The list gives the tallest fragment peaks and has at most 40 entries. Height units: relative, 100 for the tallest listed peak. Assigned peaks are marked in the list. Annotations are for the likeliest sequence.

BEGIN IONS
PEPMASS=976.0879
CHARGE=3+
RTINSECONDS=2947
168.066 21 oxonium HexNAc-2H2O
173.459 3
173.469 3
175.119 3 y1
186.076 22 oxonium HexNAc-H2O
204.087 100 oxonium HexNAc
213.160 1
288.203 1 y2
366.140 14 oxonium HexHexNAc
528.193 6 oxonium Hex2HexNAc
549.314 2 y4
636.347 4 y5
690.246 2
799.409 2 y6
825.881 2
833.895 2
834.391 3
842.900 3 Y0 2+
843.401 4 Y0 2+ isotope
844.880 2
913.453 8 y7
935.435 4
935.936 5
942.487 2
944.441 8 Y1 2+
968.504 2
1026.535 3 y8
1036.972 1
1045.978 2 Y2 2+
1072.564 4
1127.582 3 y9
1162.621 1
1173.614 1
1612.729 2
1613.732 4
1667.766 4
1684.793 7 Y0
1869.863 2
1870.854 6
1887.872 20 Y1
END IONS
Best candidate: QADNETINYSNFLR plus an N-glycan near 1241 Da; its composition is open
Conf.: probable
Runners-up: -
Precursor neutral mass: 2925.242 Da

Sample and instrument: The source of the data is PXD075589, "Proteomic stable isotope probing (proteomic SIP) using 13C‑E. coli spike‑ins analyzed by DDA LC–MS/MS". Recorded for this sample: organism: mouse gut microbiome with Escherichia coli spike-in; material: feces peptides spiked with E. coli peptides; treatment: 13C-labeled E. coli peptide spike-in; dose: 2 atom% 13C. Digestion of the proteins employed trypsin. Instrument: Orbitrap Fusion (fragmentation by HCD).